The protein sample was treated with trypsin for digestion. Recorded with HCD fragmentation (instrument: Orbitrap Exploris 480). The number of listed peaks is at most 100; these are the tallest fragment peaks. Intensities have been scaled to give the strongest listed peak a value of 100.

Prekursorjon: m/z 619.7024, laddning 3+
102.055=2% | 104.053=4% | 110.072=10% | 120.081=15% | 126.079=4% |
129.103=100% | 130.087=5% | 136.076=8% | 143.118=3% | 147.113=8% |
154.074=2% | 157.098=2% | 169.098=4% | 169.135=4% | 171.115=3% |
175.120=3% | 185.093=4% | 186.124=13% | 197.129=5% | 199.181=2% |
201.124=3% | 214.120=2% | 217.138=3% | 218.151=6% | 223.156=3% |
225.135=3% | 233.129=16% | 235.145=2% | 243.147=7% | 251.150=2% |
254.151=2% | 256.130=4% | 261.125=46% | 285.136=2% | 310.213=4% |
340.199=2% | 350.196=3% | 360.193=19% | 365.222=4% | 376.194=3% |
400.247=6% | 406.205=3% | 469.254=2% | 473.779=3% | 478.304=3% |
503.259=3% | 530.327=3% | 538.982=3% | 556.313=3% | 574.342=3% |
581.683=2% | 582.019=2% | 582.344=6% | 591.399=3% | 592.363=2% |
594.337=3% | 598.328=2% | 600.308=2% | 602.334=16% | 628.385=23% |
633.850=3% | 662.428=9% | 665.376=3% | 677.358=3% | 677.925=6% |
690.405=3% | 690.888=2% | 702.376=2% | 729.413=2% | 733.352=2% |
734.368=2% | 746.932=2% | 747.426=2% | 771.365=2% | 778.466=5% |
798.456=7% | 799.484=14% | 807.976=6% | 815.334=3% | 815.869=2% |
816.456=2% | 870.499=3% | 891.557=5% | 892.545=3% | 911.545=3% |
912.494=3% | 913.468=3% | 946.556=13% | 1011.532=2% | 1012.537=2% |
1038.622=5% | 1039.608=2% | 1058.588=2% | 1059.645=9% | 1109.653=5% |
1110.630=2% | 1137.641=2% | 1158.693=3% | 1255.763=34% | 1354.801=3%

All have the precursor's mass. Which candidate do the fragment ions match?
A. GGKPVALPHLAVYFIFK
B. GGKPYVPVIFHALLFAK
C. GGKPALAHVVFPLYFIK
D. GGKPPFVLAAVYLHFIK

Final answer: B, GGKPYVPVIFHALLFAK.

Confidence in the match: very high, 98%
Labelled peaks: imm H = 110.072 | imm F = 120.081 | y1-H2O = 129.103 | y1-NH3 = 130.087 | imm Y = 136.076 | y1 = 147.113 | int VP-CO = 169.135 | int GK = 186.124 | int VP = 197.129 | y2-NH3 = 201.124 | y2 = 218.151 | b3-H2O = 225.135 | int PY-CO = 233.129 | b3 = 243.147 | int PY = 261.125 | int FH = 285.136 | int PVI = 310.213 | b4 = 340.199 | b7^2+ = 350.196 | int PYV = 360.193 | y3 = 365.222 | y7^2+ = 400.247 | int IFHA = 469.254 | y8^2+ = 473.779 | y4 = 478.304 | b5 = 503.259 | y9^2+ = 530.327 | int PYVPV = 556.313 | y15^3+ = 581.683 | y15^3+ isotope = 582.019 | b11^2+ = 598.328 | b6 = 602.334 | y11^2+ = 628.385 | b12^2+ = 633.850 | y6 = 662.428 | int PVIFHA = 665.376 | y12^2+ = 677.925 | b13^2+ = 690.405 | b14^2+ = 746.932 | b8 = 798.456 | y7 = 799.484 | y14^2+ = 807.976 | b9 = 911.545 | y8 = 946.556 | b10 = 1058.588 | y9 = 1059.645 | y10 = 1158.693 | y11 = 1255.763 | y12 = 1354.801